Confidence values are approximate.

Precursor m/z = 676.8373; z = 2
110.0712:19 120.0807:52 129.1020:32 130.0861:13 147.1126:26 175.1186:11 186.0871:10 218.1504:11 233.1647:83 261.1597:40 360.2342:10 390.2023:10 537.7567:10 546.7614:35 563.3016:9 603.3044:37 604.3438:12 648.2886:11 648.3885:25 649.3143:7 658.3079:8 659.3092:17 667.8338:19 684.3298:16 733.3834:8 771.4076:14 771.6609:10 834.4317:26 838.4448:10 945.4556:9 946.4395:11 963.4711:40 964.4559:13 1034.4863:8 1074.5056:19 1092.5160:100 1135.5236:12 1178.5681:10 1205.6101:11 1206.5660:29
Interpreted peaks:
  120.0807 imm F
  129.1020 y1-18
  130.0861 y1-17
  147.1126 y1
  218.1504 y2
  233.1647 a2
  261.1597 b2
  390.2023 b3
  537.7567 y9-18^2
  546.7614 y9^2
  603.3044 y10^2
  604.3438 y5
  667.8338 p-18^2
  733.3834 y6
  834.4317 y7
  945.4556 y8-18
  946.4395 y8-17
  963.4711 y8
  1034.4863 b8
  1074.5056 y9-18
  1092.5160 y9
  1135.5236 b9
  1178.5681 a10
  1205.6101 y10
  1206.5660 b10
Possible identities:
* FLEETERETAK (confidence 99%)
Molecular formula: C58H93N15O22
Calculated monoisotopic mass: 1351.6620 Da
Explained intensity: 78%
Cleavages seen: 9 of 10
Species: Akkermansia muciniphila
Residues the ladder does not order: R7-E8

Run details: Sample: Akkermansia muciniphila ATCC BAA-835. Sample details: strain: MucT (ATCC BAA-835); material: cells; medium: basal medium; treatment: vehicle control; time: 21 h. Proteins were cut into peptides with trypsin. Instrument: Orbitrap Exploris 480, HCD.